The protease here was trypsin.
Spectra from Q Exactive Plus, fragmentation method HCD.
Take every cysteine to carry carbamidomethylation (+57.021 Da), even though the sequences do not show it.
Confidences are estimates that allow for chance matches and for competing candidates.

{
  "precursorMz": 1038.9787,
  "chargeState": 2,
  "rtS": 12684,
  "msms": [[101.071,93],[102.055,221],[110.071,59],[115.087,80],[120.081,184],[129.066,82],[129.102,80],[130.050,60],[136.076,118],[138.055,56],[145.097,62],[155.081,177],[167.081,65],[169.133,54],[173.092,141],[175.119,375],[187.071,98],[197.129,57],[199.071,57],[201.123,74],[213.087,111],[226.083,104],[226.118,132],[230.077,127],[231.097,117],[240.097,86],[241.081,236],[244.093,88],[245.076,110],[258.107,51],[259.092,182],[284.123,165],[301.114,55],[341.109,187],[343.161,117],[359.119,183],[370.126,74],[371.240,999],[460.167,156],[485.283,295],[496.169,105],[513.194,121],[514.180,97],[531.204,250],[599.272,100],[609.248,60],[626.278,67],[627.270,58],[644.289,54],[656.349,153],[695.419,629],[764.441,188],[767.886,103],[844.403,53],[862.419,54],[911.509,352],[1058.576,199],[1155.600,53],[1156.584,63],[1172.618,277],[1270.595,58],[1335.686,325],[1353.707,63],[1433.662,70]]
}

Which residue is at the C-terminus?
Arginine, symbol R.

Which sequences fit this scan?
#1 ATENDIYNFFS[Phospho]PLNPVR	almost certain

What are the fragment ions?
{"175.119": "y1", "371.240": "y3", "485.283": "y4", "695.419": "y6", "862.419": "y7", "1270.595": "y10", "1433.662": "y11", "173.092": "b2", "531.204": "b5", "644.289": "b6", "764.441": "y7-H3PO4", "844.403": "y7-H2O", "911.509": "y8-H3PO4", "1058.576": "y9-H3PO4", "1172.618": "y10-H3PO4", "1335.686": "y11-H3PO4", "155.081": "b2-H2O", "284.123": "b3-H2O", "513.194": "b5-H2O", "514.180": "b5-NH3", "626.278": "b6-H2O", "145.097": "a2", "169.133": "int(PV-CO)", "197.129": "int(PV)", "213.087": "int(TE-H2O)", "226.083": "int(EN-H2O)", "230.077": "int(ND)", "231.097": "int(TE)", "244.093": "int(EN)", "341.109": "int(END-H2O)", "343.161": "int(NDI)", "359.119": "int(END)", "460.167": "int(TEND)", "102.055": "Imm-E", "120.081": "Imm-F", "136.076": "Imm-Y"}

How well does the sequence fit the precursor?
The error is +3.6 ppm relative to the theoretical m/z of 1038.9750.

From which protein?
Heterogeneous nuclear ribonucleoprotein H (HNRNPH1, P31943), residues 300 to 316 (other genes whose proteins hold it: 1).

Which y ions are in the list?
y1, y3, y4, y6, y7, y10 and y11.

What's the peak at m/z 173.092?
What appears at m/z 173.092 is b2, namely the first 2 residues (AT), charge 1+.